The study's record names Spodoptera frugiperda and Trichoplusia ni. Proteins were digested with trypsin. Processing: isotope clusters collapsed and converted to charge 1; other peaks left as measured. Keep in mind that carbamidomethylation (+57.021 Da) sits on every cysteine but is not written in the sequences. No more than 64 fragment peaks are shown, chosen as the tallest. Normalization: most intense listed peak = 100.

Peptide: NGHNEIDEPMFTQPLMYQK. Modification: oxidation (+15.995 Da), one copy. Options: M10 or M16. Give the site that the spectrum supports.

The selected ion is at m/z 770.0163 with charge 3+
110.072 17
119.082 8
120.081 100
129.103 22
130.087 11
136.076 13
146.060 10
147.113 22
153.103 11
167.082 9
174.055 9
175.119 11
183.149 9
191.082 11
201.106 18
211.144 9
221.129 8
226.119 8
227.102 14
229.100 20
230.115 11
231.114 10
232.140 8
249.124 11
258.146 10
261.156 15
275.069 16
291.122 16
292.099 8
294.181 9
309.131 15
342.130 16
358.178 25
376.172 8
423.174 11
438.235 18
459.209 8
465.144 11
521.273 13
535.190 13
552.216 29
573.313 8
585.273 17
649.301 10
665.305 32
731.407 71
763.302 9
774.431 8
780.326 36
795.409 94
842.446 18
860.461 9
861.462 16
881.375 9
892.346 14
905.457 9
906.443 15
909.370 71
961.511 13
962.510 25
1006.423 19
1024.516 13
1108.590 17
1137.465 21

Modification site M16, peptide NGHNEIDEPMFTQPLM[+15.9949]YQK. Putting the modification on M16 matches y4 at 585.273, y6 at 795.409 and b10 at 1137.465; putting it on M10 does not.

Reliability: 0.99
Peak assignments: 110.072 H immonium, 120.081 F immonium, 129.103 y1-H2O, 130.087 y1-NH3, 136.076 Y immonium, 147.113 y1, 183.149 internal PL-CO, 201.106 internal PM-CO, 211.144 internal PL, 221.129 internal FT-CO, 226.119 internal QP, 227.102 internal EP, 229.100 internal PM, 230.115 internal TQ, 231.114 internal FT-H2O, 249.124 internal FT, 258.146 y2-NH3, 291.122 b3-H2O, 309.131 b3, 342.130 internal DEP, 358.178 internal PLM[+15.9949], 376.172 internal PMF, 423.174 b4, 438.235 y3, 521.273 y4-CH4SO, 535.190 b5-NH3, 552.216 b5, 585.273 y4, 649.301 internal PLM[+15.9949]YQ, 665.305 b6, 731.407 y6-CH4SO, 763.302 b7-NH3, 780.326 b7, 795.409 y6, 881.375 a8, 892.346 b8-NH3, 906.443 y7-NH3, 909.370 b8, 1006.423 b9, 1024.516 y8, 1137.465 b10